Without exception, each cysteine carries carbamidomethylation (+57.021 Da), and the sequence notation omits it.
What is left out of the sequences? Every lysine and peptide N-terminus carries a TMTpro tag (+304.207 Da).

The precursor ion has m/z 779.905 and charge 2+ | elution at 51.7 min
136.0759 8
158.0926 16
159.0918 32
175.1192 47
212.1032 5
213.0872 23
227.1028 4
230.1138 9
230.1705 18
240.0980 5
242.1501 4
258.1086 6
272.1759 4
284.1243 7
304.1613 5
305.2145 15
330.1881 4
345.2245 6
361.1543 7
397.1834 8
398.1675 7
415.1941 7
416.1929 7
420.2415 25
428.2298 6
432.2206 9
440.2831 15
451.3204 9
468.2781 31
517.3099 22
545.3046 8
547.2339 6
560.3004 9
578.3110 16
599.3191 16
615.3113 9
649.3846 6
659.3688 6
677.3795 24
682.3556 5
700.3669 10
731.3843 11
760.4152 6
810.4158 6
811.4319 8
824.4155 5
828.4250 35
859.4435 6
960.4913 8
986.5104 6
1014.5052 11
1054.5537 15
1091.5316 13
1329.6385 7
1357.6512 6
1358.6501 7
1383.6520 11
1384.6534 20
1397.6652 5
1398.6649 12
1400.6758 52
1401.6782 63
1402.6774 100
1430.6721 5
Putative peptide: YMTQWIQER
Est. probability: 0.99
Modifications: only the fixed ones
Calculated monoisotopic mass: 1557.7934 Da
Matched intensity: 38%
Labelled peaks: 136.0759 -> imm Y, 158.0926 -> y1-NH3, 159.0918 -> imm W, 175.1192 -> y1, 304.1613 -> y2, 305.2145 -> intact tag, 361.1543 -> internal-MTQ, 415.1941 -> y3-NH3, 416.1929 -> internal-TQW, 428.2298 -> internal-QWI, 432.2206 -> y3, 440.2831 -> a1, 468.2781 -> b1, 545.3046 -> y4, 547.2339 -> internal-MTQW, 599.3191 -> b2, 682.3556 -> b3-H2O, 700.3669 -> b3, 731.3843 -> y5, 810.4158 -> b4-H2O, 828.4250 -> b4, 859.4435 -> y6, 960.4913 -> y7, 986.5104 -> a5, 1014.5052 -> b5, 1091.5316 -> y8

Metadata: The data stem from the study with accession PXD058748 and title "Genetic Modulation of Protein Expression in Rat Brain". The sample under study is from Rattus norvegicus. The sample: material: whole brain. The digestion used trypsin. Precursors were fragmented using HCD; instrument: Orbitrap Fusion.